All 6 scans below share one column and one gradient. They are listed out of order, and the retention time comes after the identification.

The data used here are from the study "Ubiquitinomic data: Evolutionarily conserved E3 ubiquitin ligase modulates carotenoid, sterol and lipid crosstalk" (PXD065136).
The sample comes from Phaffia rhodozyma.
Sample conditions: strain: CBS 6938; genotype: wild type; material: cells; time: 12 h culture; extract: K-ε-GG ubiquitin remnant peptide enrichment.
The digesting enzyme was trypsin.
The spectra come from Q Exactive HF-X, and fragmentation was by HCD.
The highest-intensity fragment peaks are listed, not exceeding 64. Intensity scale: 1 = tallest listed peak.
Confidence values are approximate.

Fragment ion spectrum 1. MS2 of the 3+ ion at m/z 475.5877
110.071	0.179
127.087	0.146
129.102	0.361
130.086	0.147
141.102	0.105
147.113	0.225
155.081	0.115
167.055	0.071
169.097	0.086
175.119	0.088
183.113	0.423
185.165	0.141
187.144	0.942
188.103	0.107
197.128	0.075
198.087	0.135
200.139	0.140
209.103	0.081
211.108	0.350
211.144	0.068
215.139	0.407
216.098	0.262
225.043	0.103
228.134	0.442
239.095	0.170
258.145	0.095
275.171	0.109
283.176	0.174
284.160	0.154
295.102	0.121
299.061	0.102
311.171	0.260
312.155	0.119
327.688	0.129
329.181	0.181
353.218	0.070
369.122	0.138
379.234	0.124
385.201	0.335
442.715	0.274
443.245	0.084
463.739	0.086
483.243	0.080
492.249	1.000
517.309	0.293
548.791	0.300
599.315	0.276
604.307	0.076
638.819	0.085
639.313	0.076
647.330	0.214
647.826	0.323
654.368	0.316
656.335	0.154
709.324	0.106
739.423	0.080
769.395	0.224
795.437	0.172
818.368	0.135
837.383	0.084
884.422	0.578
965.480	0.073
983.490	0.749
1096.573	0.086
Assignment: LNTIVDDHK[+114.0429]QK
Match confidence: confident, 99%
Peak labels: imm(H) = 110.071, y1-H2O = 129.102, y1-NH3 = 130.086, y1 = 147.113, TI-CO internal = 187.144, NT-CO internal = 188.103, TI-H2O internal = 197.128, NT-H2O internal = 198.087, a2 = 200.139, b2-NH3 = 211.108, TI internal = 215.139, NT internal = 216.098, b2 = 228.134, y2-NH3 = 258.145, y2 = 275.171, b3-H2O = 311.171, b3-NH3 = 312.155, y4++ = 327.688, b3 = 329.181, y5++ = 385.201, y6++ = 442.715, y7-H2O++ = 483.243, y7++ = 492.249, y3 = 517.309, y8++ = 548.791, y9++ = 599.315, y10-H2O++ = 647.330, y10-NH3++ = 647.826, y4 = 654.368, y10++ = 656.335, y5 = 769.395, y6 = 884.422, y7-H2O = 965.480, y7 = 983.490, y8 = 1096.573
Elution time: 17.6 minutes

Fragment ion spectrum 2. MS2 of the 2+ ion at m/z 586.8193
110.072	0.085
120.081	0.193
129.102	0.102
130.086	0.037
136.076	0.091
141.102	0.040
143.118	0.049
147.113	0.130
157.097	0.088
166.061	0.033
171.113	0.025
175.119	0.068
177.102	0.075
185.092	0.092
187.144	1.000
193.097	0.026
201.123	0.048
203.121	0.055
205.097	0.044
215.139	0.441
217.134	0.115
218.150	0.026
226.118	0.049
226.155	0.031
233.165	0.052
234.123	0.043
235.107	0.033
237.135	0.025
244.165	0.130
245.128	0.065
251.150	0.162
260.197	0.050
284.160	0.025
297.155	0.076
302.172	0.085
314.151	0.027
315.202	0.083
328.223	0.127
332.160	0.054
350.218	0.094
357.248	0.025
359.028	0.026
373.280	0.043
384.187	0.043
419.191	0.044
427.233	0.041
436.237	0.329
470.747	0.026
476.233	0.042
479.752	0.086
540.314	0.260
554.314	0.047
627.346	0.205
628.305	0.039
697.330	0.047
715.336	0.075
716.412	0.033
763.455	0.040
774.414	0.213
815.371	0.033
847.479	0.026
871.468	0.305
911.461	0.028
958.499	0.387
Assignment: TISPFSPQAPK
Match confidence: confident, 99%
Peak labels: imm(F) = 120.081, y1-H2O = 129.102, y1-NH3 = 130.086, y1 = 147.113, SP-CO internal = 157.097, SP internal = 185.092, a2 = 187.144, IS internal = 201.123, b2 = 215.139, PF-CO internal = 217.134, PQ internal = 226.118, y2-H2O = 226.155, FS internal = 235.107, y2 = 244.165, PF internal = 245.128, b3-H2O = 284.160, PQA internal = 297.155, b3 = 302.172, SPF-H2O internal = 314.151, y3 = 315.202, SPF internal = 332.160, SPQA internal = 384.187, SPFS internal = 419.191, y8-H2O++ = 427.233, y8++ = 436.237, y9-H2O++ = 470.747, y9++ = 479.752, y5 = 540.314, y6 = 627.346, PFSPQA internal = 628.305, y7 = 774.414, y8 = 871.468, b9-H2O = 911.461, y9 = 958.499
Elution time: 53.7 minutes

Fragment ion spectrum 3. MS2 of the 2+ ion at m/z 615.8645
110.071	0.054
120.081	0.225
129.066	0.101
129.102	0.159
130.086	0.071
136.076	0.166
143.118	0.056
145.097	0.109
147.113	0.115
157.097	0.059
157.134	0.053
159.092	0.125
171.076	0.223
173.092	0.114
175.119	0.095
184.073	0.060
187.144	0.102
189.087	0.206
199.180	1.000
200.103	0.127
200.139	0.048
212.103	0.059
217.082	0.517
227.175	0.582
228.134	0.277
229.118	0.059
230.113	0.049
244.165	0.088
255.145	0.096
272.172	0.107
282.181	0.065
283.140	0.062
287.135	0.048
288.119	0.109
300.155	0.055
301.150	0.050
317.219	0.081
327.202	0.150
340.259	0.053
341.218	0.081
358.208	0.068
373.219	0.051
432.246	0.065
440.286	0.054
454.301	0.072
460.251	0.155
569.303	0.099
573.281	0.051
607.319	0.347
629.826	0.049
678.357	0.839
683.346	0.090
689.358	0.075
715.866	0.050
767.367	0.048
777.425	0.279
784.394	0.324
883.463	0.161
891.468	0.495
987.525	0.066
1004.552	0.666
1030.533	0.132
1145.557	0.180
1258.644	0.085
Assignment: LILNVAFSTPR
Match confidence: confident, 99%
Peak labels: imm(F) = 120.081, ST-H2O internal = 171.076, y1 = 175.119, ST internal = 189.087, a2 = 199.180, LN-CO internal = 200.139, b2 = 227.175, LN internal = 228.134, y2-NH3 = 255.145, y2 = 272.172, LNV internal = 327.202, b3 = 340.259, ILN internal = 341.218, y3 = 373.219, ILNV internal = 440.286, b4 = 454.301, y4 = 460.251, y5 = 607.319, y6 = 678.357, y7 = 777.425, y8 = 891.468, y9-NH3 = 987.525, y9 = 1004.552
Elution time: 84.5 minutes

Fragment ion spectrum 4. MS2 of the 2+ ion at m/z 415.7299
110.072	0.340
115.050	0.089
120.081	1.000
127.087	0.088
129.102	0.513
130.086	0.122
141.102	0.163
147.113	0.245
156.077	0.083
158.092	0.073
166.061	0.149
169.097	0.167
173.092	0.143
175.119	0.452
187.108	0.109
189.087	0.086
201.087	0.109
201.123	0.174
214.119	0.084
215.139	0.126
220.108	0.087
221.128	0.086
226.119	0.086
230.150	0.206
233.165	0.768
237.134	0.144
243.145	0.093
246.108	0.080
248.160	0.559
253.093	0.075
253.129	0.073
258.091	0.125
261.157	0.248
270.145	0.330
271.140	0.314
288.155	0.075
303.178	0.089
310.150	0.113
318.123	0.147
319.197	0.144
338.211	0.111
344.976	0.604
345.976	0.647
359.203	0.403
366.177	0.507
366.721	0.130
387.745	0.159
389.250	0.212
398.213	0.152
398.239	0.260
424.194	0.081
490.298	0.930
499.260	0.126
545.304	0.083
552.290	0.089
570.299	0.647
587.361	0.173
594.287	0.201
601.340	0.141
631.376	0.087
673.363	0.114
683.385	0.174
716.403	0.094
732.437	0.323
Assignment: FLATHNK
Match confidence: confident, 99%
Peak labels: imm(H) = 110.072, imm(F) = 120.081, y1-H2O = 129.102, y1-NH3 = 130.086, y1 = 147.113, a2 = 233.165, b2-H2O = 243.145, b2 = 261.157, ATH internal = 310.150, y3 = 398.213, ATHN internal = 424.194, y4 = 499.260, b5-H2O = 552.290, b5 = 570.299, y6 = 683.385
Elution time: 9.3 minutes

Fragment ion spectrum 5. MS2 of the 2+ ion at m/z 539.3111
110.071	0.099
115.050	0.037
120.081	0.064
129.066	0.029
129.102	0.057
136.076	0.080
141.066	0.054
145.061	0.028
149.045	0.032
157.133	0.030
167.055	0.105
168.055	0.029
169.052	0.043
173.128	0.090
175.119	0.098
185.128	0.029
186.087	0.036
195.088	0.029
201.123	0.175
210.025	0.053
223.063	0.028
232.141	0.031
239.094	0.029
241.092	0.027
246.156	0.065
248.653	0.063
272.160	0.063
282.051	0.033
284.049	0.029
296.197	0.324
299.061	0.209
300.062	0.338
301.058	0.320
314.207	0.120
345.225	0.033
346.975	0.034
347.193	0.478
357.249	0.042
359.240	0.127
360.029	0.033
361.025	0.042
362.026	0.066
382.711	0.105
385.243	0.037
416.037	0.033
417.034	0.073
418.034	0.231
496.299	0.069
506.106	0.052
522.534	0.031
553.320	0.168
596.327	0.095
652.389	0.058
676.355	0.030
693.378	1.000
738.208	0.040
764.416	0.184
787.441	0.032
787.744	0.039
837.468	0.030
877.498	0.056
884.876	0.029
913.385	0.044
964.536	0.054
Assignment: LSLAPGGHLGR
Match confidence: confident, 99%
Peak labels: imm(H) = 110.071, GG internal = 115.050, LA-CO internal = 157.133, a2 = 173.128, y1 = 175.119, LA internal = 185.128, GH internal = 195.088, b2 = 201.123, y2 = 232.141, SLA internal = 272.160, b3-H2O = 296.197, b3 = 314.207, y3 = 345.225, y7++ = 347.193, a4 = 357.249, y8++ = 382.711, b4 = 385.243, y6 = 596.327, y7-NH3 = 676.355, y7 = 693.378, y8 = 764.416, y9 = 877.498, y10 = 964.536
Elution time: 43.7 minutes

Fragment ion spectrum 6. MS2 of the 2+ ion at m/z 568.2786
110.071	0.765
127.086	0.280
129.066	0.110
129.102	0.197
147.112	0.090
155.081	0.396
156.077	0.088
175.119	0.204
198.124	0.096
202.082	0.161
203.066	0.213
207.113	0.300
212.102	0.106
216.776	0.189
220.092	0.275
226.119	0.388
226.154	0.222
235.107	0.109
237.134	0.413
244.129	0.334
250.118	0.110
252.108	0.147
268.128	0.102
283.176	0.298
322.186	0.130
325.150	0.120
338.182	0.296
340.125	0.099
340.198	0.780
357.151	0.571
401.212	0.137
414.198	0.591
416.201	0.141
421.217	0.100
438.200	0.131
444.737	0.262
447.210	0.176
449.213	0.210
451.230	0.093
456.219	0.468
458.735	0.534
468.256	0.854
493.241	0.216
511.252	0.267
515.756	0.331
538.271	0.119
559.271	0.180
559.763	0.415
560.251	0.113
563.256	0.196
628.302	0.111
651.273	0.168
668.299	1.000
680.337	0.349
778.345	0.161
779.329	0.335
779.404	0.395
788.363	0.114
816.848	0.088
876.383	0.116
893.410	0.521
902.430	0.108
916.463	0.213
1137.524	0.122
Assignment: K[+114.0429]PQPDVHNS
Match confidence: confident, 99%
Peak labels: imm(H) = 110.071, PQ-CO internal = 198.124, y2-H2O = 202.082, y2-NH3 = 203.066, y2 = 220.092, PQ internal = 226.119, VH internal = 237.134, HN internal = 252.108, b2-H2O = 322.186, y3-NH3 = 340.125, b2 = 340.198, y3 = 357.151, y8-H2O++ = 438.200, y8++ = 447.210, PDVH internal = 449.213, b3-NH3 = 451.230, y4 = 456.219, b7++ = 458.735, b3 = 468.256, b8++ = 515.756, precursor-H2O++ = 559.271, precursor-NH3++ = 559.763, PDVHN internal = 563.256, y6-NH3 = 651.273, y6 = 668.299, b5 = 680.337, y7-H2O = 778.345, y7-NH3 = 779.329, b6 = 779.404, y8-NH3 = 876.383, y8 = 893.410, b7 = 916.463
Elution time: 8.2 minutes